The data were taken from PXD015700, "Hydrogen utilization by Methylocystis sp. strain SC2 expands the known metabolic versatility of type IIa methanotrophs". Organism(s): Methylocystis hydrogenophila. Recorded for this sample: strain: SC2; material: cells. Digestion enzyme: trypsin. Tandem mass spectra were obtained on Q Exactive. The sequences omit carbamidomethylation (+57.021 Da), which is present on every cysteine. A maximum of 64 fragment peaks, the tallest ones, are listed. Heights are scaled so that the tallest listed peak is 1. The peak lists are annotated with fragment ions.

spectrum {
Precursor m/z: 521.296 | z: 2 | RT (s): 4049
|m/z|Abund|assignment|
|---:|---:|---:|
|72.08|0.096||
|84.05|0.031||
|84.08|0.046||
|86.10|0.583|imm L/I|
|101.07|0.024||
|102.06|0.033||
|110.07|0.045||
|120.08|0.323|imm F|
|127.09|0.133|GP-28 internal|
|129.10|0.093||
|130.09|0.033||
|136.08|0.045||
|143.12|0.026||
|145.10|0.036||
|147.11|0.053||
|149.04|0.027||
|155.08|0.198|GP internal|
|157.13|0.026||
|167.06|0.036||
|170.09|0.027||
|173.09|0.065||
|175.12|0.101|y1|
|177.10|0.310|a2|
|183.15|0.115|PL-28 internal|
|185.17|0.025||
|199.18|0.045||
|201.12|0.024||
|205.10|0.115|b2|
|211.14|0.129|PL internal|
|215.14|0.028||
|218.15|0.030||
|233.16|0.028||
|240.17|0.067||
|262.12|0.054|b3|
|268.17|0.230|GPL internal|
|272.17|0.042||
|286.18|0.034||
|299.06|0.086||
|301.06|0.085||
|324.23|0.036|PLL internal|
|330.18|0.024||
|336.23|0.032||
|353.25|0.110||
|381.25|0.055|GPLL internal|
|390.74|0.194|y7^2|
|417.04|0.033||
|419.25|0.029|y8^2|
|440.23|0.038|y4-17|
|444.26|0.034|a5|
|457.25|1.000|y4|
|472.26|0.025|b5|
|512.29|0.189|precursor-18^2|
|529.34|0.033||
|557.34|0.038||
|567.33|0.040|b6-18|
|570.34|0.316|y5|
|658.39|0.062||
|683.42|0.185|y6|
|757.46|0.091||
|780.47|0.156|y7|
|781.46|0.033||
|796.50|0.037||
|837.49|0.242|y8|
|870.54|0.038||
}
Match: GFGPLLPNAR
Estimated probability: 99%
Alternative assignments: none
PTMs: none | Formula: C48H76N14O12 | Monoisotopic mass: 1040.5767 Da | Matched intensity: 73% | Bonds covered: 6 of 9 | Measured neutral mass: 1040.577 Da | Order not shown by the fragments: G1-F2, P7-A9
Likely also present: TAIVEGLALR/2 at m/z 521.82, with b2 173.09, b3 286.18, y5 529.34, y6 658.39, y7 757.46, y8 870.54